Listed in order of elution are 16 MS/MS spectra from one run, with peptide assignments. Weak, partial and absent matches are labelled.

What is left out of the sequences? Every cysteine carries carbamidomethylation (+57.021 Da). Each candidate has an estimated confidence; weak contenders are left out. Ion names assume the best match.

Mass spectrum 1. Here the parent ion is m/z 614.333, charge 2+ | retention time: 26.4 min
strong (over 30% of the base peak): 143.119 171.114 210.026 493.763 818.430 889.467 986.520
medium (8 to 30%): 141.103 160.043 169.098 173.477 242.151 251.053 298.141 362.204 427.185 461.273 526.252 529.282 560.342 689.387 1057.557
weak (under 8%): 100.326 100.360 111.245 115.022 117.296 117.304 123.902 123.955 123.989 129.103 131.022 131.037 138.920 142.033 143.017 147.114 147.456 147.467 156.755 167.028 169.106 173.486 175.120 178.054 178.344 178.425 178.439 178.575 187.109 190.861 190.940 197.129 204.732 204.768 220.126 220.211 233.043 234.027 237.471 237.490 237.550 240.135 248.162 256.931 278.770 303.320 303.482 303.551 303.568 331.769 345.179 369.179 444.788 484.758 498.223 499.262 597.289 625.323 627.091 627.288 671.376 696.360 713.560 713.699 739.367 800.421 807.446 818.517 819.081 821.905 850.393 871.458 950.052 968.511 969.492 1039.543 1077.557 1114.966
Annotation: 129.103 y(1)-18 | 141.103 internal AP-28 | 143.119 a(2) | 147.114 y(1) | 169.098 internal AP | 171.114 b(2) | 240.135 internal APA | 242.151 b(3) | 248.162 y(2) | 298.141 internal PAE | 345.179 y(3)-17 | 362.204 y(3) | 369.179 internal APAE | 427.185 internal PAEE | 461.273 y(4) | 484.758 y(9)-18^2+ | 493.763 y(9)^2+ | 526.252 internal PAEEV | 529.282 y(10)^2+ | 560.342 y(5) | 625.323 internal PAEEVV | 671.376 y(6)-18 | 689.387 y(6) | 800.421 y(7)-18 | 818.430 y(7) | 871.458 y(8)-18 | 889.467 y(8) | 968.511 y(9)-18 | 969.492 y(9)-17 | 986.520 y(9) | 1039.543 y(10)-18 | 1057.557 y(10)
Possible peptides:
1) AVAPAEEVVNTK (confidence 99%)
Elemental formula: C53H90N14O19 | Matched intensity: 73% | Organism: Nitratidesulfovibrio vulgaris | Neutral mass: 1226.651 Da

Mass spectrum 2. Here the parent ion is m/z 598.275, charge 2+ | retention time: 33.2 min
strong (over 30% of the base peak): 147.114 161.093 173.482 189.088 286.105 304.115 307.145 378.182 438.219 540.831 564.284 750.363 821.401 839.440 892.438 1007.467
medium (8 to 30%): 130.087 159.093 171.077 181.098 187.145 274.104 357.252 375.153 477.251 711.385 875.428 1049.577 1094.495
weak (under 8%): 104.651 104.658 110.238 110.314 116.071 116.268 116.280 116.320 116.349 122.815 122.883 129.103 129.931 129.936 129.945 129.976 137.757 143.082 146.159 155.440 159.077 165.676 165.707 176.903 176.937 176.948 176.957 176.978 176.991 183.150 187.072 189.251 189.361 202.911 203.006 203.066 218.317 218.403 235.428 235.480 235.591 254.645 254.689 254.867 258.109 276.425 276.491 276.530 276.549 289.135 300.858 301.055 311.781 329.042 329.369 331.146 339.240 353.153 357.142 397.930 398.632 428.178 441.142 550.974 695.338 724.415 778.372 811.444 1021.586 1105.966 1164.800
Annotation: 129.103 y(1)-18 | 130.087 y(1)-17 | 143.082 internal AA | 147.114 y(1) | 159.077 internal DA-28 | 159.093 imm W | 161.093 a(2) | 171.077 b(2)-18 | 187.072 internal DA | 189.088 b(2) | 203.066 internal SD | 258.109 internal DAA | 274.104 internal SDA | 286.105 b(3)-18 | 289.135 y(2)-18 | 304.115 b(3) | 307.145 y(2) | 331.146 internal VAC | 357.142 b(4)-18 | 375.153 b(4) | 378.182 y(3) | 428.178 b(5)-18 | 477.251 y(4) | 564.284 y(5) | 750.363 y(6) | 821.401 y(7) | 892.438 y(8) | 1007.467 y(9) | 1094.495 y(10)
Possible peptides:
1) TSDAAWSVACK (confidence 99%)
Elemental formula: C50H78N14O18S | Matched intensity: 60% | Organism: Nitratidesulfovibrio vulgaris | Neutral mass: 1194.535 Da
Likely co-fragmented peptide: DVRPAATQPLK (2+, m/z 598.34): 357.252 y(3) | 711.385 b(7) | 839.440 b(8) | 1049.577 b(10)

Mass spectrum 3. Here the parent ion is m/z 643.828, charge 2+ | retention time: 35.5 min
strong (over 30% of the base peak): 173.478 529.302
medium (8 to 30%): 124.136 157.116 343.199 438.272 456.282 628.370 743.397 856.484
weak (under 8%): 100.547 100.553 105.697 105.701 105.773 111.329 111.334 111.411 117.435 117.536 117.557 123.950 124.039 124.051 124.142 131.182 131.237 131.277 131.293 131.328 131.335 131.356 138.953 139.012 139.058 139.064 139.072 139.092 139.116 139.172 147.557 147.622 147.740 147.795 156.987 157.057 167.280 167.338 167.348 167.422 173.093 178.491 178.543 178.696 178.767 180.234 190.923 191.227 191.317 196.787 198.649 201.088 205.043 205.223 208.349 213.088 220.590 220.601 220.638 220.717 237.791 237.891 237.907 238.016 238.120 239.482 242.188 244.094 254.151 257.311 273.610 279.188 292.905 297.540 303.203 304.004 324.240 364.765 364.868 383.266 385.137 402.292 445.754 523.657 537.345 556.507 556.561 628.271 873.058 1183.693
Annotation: 213.088 b(2)-18 | 303.203 y(3) | 529.302 y(5) | 628.370 y(6) | 743.397 y(7) | 856.484 y(8)
Possible peptides:
1) ETAELDVPEGVK (confidence 90%)
Elemental formula: C55H91N13O22 | Matched intensity: 12% | Organism: Nitratidesulfovibrio vulgaris | Neutral mass: 1285.641 Da

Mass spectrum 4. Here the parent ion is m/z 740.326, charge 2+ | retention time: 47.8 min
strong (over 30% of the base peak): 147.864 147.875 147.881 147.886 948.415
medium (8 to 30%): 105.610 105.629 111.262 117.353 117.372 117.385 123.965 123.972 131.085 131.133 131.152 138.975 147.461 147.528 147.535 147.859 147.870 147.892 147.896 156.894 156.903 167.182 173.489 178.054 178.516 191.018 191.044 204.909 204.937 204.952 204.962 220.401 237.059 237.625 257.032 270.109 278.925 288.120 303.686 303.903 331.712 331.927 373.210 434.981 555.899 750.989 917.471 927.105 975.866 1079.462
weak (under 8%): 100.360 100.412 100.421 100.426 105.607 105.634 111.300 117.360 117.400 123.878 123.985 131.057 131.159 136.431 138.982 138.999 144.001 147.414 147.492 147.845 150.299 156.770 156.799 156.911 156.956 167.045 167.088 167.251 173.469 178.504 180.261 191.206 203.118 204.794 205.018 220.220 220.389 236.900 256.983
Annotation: 270.109 b(3)-18 | 288.120 b(3) | 948.415 y(8) | 1079.462 y(9)
Possible peptides:
1) ATDIMPDMDESVR (confidence 90%)
Elemental formula: C59H98N16O24S2 | Matched intensity: 9% | Organism: Nitratidesulfovibrio vulgaris | Neutral mass: 1478.637 Da

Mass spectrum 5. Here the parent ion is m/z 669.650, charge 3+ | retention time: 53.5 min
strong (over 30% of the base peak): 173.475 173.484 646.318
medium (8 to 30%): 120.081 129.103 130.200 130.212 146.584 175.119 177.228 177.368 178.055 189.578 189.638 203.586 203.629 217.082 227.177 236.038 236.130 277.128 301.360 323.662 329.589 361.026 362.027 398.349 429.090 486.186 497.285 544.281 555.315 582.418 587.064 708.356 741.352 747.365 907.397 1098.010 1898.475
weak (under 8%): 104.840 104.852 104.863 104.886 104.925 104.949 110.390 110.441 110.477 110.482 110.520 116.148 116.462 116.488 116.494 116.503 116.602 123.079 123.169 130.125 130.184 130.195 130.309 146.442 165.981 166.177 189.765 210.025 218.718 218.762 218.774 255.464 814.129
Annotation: 175.119 y(1) | 217.082 b(2) | 323.662 y(6)^2+ | 486.186 b(5)-18 | 646.318 y(6) | 747.365 y(7) | 907.397 y(8)
Possible peptides:
1) SEDTAILLEQCTPGSETR (confidence 90%)
Elemental formula: C81H135N23O34S | Matched intensity: 20% | Organism: Nitratidesulfovibrio vulgaris | Neutral mass: 2005.928 Da

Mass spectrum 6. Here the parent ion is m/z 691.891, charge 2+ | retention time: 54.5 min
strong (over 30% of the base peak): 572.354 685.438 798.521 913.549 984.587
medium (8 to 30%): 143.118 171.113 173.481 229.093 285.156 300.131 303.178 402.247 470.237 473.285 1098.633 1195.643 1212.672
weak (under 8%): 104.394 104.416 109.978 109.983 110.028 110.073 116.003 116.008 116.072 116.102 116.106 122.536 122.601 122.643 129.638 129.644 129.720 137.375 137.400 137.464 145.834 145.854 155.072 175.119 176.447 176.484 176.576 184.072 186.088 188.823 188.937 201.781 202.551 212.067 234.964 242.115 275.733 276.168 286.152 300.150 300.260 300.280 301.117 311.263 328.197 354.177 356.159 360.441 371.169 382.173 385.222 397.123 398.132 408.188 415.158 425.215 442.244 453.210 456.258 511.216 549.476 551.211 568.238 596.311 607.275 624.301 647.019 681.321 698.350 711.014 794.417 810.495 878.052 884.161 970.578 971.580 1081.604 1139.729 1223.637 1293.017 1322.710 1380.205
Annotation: 143.118 a(2) | 171.113 b(2) | 175.119 y(1) | 186.088 internal NA | 229.093 internal NN | 285.156 b(3) | 286.152 y(3)-17 | 300.131 internal NNA | 301.117 internal NAD | 303.178 y(3) | 382.173 b(4)-17 | 385.222 y(4)-17 | 402.247 y(4) | 415.158 internal NNAD | 442.244 a(5) | 453.210 b(5)-17 | 456.258 y(5)-17 | 470.237 b(5) | 473.285 y(5) | 568.238 b(6)-17 | 572.354 y(6) | 681.321 b(7)-17 | 685.438 y(7) | 698.350 b(7) | 798.521 y(8) | 913.549 y(9) | 984.587 y(10) | 1081.604 y(11)-17 | 1098.633 y(11) | 1195.643 y(12)-17 | 1212.672 y(12)
Possible peptides:
1) AVNNADLIVAVGAR (confidence 99%)
Elemental formula: C59H103N19O19 | Matched intensity: 74% | Organism: Nitratidesulfovibrio vulgaris | Neutral mass: 1381.767 Da

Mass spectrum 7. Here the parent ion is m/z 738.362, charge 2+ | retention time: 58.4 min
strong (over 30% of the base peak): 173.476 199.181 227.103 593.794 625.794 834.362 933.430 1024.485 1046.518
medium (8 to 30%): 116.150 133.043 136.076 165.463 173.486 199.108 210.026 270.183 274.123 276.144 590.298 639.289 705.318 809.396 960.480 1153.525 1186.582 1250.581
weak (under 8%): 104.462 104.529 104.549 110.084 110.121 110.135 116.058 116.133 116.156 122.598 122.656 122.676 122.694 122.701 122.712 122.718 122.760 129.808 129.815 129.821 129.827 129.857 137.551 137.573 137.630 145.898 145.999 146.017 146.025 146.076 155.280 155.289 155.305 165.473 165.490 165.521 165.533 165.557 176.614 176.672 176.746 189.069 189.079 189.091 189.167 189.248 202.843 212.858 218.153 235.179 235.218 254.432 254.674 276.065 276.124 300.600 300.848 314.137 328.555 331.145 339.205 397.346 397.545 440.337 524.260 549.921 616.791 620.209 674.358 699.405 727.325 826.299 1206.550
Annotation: 133.043 imm C(cam) | 270.183 b(3) | 590.298 y(6) | 705.318 y(7) | 834.362 y(8) | 933.430 y(9) | 1046.518 y(10) | 1206.550 y(11)
Possible peptides:
1) VGLCLVEDDTAGAR (confidence 90%)
Elemental formula: C60H102N18O23S | Matched intensity: 17% | Organism: Nitratidesulfovibrio vulgaris | Neutral mass: 1474.709 Da

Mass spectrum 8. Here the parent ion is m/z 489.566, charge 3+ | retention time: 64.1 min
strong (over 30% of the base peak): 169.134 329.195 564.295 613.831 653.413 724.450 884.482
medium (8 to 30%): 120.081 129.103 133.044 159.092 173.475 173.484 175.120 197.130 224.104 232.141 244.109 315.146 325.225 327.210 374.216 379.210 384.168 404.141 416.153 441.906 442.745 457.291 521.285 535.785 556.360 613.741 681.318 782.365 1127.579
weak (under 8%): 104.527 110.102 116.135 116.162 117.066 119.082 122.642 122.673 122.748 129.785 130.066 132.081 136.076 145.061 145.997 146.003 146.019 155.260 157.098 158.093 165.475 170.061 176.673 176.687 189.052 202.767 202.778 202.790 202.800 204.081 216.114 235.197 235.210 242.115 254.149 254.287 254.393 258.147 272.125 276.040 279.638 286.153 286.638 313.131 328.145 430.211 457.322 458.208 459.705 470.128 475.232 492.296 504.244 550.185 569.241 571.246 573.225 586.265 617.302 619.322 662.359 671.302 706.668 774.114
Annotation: 120.081 imm F | 129.103 a(2) | 133.044 imm C(cam) | 157.098 b(2) | 158.093 y(1)-17 | 159.092 imm W | 175.120 y(1) | 272.125 b(3) | 286.153 y(2)-17 | 374.216 y(3) | 430.211 a(4) | 458.208 b(4) | 521.285 y(4) | 569.241 b(5)-17 | 586.265 b(5) | 681.318 y(5) | 782.365 y(6)
Possible peptides:
1) VGDWQVTCFAQR (confidence 99%)
Elemental formula: C64H95N19O19S | Matched intensity: 21% | Organism: Nitratidesulfovibrio vulgaris | Neutral mass: 1465.676 Da
Likely co-fragmented peptide: GSPVGWCAPVKPGR (3+, m/z 489.92): 145.061 b(2) | 232.141 y(2) | 242.115 b(3) | 329.195 y(3) | 457.291 y(4) | 556.360 y(5) | 653.413 y(6) | 724.450 y(7) | 884.482 y(8) | 1127.579 y(10)

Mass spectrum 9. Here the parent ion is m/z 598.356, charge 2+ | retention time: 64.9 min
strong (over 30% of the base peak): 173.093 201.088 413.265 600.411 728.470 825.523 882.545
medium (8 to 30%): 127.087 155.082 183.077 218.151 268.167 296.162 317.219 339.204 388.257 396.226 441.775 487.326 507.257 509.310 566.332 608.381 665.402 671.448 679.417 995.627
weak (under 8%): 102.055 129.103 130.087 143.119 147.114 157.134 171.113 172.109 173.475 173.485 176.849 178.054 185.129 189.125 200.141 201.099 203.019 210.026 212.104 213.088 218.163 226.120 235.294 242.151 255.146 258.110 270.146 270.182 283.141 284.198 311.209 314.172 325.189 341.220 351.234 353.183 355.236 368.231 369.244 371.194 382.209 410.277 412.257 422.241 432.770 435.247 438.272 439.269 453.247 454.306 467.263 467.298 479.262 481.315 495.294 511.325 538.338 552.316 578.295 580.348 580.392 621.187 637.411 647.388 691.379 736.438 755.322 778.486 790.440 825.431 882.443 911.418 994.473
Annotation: 102.055 a(1) | 127.087 internal GP-28 | 129.103 y(1)-18 | 130.087 y(1)-17 | 143.119 internal LG-28 | 147.114 y(1) | 155.082 internal GP | 157.134 internal AL-28 | 171.113 internal LG | 173.093 a(2) | 183.077 b(2)-18 | 185.129 internal AL | 200.141 y(2)-18 | 201.088 b(2) | 212.104 internal GPG | 218.151 y(2) | 226.120 internal PGA | 242.151 internal ALG | 268.167 internal LGP | 270.182 internal VAV | 283.141 internal GPGA | 284.198 internal AIV | 296.162 b(3)-18 | 314.172 b(3) | 317.219 y(3) | 325.189 internal LGPG | 339.204 internal ALGP | 341.220 internal GAIV | 353.183 b(4)-18 | 355.236 internal AIVA | 371.194 b(4) | 388.257 y(4) | 413.265 y(9)^2+ | 438.272 internal PGAIV | 441.775 y(10)^2+ | 487.326 y(5) | 507.257 b(6)-18 | 509.310 internal PGAIVA | 578.295 b(7)-18 | 600.411 y(6) | 671.448 y(7) | 691.379 b(8)-18 | 728.470 y(8) | 825.523 y(9) | 882.545 y(10) | 995.627 y(11)
Possible peptides:
1) EALGPGAIVAVAK (confidence 99%)
Elemental formula: C54H94N14O16 | Matched intensity: 81% | Organism: Nitratidesulfovibrio vulgaris | Neutral mass: 1194.697 Da

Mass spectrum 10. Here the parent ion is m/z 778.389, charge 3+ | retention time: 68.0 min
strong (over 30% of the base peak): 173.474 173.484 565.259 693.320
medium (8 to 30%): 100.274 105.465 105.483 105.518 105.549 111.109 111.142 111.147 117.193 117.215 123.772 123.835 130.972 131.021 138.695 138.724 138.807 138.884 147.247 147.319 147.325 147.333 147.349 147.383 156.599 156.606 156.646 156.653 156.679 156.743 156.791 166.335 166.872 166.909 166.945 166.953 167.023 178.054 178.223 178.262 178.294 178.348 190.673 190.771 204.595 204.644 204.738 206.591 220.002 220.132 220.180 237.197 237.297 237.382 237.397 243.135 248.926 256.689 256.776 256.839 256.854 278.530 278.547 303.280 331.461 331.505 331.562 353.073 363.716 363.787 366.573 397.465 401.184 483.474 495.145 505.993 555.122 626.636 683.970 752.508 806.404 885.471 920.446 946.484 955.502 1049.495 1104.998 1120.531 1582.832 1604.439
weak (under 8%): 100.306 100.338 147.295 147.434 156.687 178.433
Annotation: 243.135 b(2) | 565.259 y(5) | 693.320 y(6) | 806.404 y(7) | 885.471 b(8) | 920.446 y(8) | 1049.495 y(9) | 1120.531 y(10)
Possible peptides:
1) LENTISNLSIQAENLQSSESR (confidence 90%)
Elemental formula: C95H161N29O39 | Matched intensity: 13% | Organism: Nitratidesulfovibrio vulgaris | Neutral mass: 2332.145 Da

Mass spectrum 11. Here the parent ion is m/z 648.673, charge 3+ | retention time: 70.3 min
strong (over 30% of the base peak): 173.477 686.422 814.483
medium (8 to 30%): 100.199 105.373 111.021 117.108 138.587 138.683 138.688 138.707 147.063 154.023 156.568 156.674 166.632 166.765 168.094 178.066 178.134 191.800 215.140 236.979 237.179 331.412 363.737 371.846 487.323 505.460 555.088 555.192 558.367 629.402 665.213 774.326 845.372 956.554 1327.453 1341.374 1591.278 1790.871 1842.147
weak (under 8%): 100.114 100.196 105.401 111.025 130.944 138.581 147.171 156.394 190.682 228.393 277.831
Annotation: 215.140 b(2) | 487.323 y(5) | 558.367 y(6) | 629.402 y(7) | 686.422 y(8) | 814.483 y(10) | 956.554 y(12)
Possible peptides:
1) LTPICGCSVAAGAGAAAGIVK (confidence 90%)
Elemental formula: C82H142N24O26S2 | Matched intensity: 22% | Organism: Nitratidesulfovibrio vulgaris | Neutral mass: 1942.997 Da

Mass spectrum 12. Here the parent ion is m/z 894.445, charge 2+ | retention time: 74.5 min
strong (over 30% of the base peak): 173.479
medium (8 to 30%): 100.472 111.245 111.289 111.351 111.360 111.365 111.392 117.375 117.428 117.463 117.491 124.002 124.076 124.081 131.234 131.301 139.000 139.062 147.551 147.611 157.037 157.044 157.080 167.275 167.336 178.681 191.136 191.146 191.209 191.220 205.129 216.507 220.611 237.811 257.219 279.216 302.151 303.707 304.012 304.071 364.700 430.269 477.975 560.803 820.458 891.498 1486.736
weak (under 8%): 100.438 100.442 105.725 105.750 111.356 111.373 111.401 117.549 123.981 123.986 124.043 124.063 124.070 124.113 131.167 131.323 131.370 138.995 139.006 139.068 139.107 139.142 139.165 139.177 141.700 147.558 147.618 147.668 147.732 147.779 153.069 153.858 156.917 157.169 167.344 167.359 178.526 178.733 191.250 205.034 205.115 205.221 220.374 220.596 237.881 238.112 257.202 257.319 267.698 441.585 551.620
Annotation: 430.269 y(4) | 820.458 y(8) | 891.498 y(9)
Possible peptides:
1) LAEEYAGYAVFGSPVSK (confidence 60%)
Neutral mass: 1786.875 Da

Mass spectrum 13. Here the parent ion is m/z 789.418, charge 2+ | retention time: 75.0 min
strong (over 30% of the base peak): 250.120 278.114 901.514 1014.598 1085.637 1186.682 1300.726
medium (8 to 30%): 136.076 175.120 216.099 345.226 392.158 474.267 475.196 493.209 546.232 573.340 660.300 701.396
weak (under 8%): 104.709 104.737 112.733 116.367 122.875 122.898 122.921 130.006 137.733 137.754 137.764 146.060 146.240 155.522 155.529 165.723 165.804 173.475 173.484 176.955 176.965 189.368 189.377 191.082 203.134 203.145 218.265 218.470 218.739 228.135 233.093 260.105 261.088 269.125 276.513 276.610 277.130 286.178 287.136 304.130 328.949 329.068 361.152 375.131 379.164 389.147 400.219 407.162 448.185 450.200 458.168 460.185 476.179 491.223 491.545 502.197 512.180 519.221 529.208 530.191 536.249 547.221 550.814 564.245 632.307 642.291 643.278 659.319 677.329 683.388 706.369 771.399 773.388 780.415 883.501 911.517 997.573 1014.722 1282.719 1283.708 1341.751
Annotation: 136.076 imm Y | 175.120 y(1) | 216.099 internal NT | 228.135 internal QV | 250.120 a(2) | 260.105 b(2)-18 | 261.088 b(2)-17 | 269.125 internal NTA-18 | 278.114 b(2) | 286.178 internal TAL | 287.136 internal NTA | 345.226 y(3) | 361.152 internal YNT-18 | 375.131 b(3)-17 | 379.164 internal YNT | 392.158 b(3) | 400.219 internal NTAL | 450.200 internal YNTA | 474.267 y(4) | 475.196 b(4)-18 | 476.179 b(4)-17 | 493.209 b(4) | 536.249 a(5) | 546.232 b(5)-18 | 547.221 b(5)-17 | 564.245 b(5) | 573.340 y(5) | 659.319 b(6)-18 | 660.300 b(6)-17 | 677.329 b(6) | 683.388 y(6)-18 | 701.396 y(6) | 771.399 y(7)-17 | 773.388 b(7)-17 | 780.415 prec-18^2+ | 883.501 y(8)-18 | 901.514 y(8) | 997.573 y(9)-17 | 1014.598 y(9) | 1085.637 y(10) | 1186.682 y(11) | 1282.719 y(12)-18 | 1283.708 y(12)-17 | 1300.726 y(12)
Possible peptides:
1) NYNTALISQVEGIR (confidence 99%)
Elemental formula: C68H112N20O23 | Matched intensity: 84% | Organism: Nitratidesulfovibrio vulgaris | Neutral mass: 1576.821 Da

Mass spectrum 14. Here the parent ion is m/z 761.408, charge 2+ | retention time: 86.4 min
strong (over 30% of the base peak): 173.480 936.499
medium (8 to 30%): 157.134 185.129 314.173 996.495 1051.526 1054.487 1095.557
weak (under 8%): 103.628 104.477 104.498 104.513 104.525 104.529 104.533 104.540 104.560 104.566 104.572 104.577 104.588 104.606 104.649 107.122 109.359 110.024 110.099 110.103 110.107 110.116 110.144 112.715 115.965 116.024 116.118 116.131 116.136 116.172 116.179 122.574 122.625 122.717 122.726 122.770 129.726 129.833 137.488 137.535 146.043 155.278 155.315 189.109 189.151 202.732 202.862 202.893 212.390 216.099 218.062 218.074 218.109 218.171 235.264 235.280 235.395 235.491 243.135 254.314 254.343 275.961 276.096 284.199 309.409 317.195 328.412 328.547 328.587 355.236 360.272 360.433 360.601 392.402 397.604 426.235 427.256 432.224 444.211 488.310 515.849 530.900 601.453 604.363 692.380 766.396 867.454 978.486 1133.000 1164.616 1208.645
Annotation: 157.134 a(2) | 185.129 b(2) | 314.173 b(3) | 427.256 b(4) | 488.310 y(4) | 766.396 y(6) | 867.454 y(7) | 978.486 y(8)-18 | 996.495 y(8) | 1095.557 y(9) | 1208.645 y(10)
Possible peptides:
1) ALELVETDYDLLK (confidence 99%)
Elemental formula: C69H112N14O24 | Matched intensity: 21% | Organism: Nitratidesulfovibrio vulgaris | Neutral mass: 1520.801 Da

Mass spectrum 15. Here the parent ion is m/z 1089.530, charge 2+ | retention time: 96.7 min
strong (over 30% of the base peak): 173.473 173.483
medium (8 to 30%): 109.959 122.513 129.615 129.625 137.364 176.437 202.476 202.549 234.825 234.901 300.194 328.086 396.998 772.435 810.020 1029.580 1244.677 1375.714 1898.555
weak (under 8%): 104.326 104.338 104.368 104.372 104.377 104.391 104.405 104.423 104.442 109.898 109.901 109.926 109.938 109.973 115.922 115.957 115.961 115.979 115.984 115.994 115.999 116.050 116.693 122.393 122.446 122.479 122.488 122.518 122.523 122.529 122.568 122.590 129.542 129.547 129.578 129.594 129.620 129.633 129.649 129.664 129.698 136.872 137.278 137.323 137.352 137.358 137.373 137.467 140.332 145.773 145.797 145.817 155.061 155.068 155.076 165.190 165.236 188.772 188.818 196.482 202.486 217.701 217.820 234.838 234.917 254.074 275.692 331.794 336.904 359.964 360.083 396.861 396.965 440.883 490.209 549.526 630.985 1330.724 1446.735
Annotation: 772.435 y(7) | 1029.580 y(10) | 1244.677 y(12) | 1375.714 y(13) | 1446.735 y(14)
Possible peptides:
1) IASEMAEAMSQSAVAVNELAR (confidence 90%)
Elemental formula: C89H152N26O33S2 | Matched intensity: 7% | Organism: Nitratidesulfovibrio vulgaris | Neutral mass: 2177.045 Da

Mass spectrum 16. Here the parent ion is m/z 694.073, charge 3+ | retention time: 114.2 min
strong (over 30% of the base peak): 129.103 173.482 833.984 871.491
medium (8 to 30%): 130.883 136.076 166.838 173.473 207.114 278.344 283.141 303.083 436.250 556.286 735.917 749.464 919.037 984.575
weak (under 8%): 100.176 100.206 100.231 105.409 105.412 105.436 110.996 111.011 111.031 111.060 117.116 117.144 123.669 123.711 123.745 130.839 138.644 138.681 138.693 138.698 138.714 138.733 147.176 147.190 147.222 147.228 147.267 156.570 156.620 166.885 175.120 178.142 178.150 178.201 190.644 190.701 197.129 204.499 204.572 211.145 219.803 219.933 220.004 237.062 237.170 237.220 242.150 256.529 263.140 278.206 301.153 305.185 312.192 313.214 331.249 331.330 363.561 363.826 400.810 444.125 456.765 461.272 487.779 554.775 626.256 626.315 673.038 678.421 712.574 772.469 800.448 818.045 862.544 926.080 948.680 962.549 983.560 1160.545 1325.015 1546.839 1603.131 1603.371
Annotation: 129.103 y(1)-18 | 136.076 imm Y | 207.114 a(2) | 305.185 y(3) | 436.250 y(9)^2+ | 461.272 y(5) | 871.491 y(9) | 983.560 b(10) | 984.575 y(10)
Possible peptides:
1) YAPLTPIVGALLPAEIGVTGK (confidence 90%)
Elemental formula: C98H162N22O27 | Matched intensity: 23% | Organism: Nitratidesulfovibrio vulgaris | Neutral mass: 2079.197 Da

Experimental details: Species sampled: Nitratidesulfovibrio vulgaris str. Hildenborough. Sample details: strain: Hildenborough DSM 644; material: whole cell pellet; treatment: no sulfamethoxazole; dose: 0 µM; medium: hydrogen, acetate, sulfate; time: day 31, late stationary phase; extract: tryptic digest of crude extract. Proteolysis: trypsin. These are HCD spectra acquired on Orbitrap Fusion.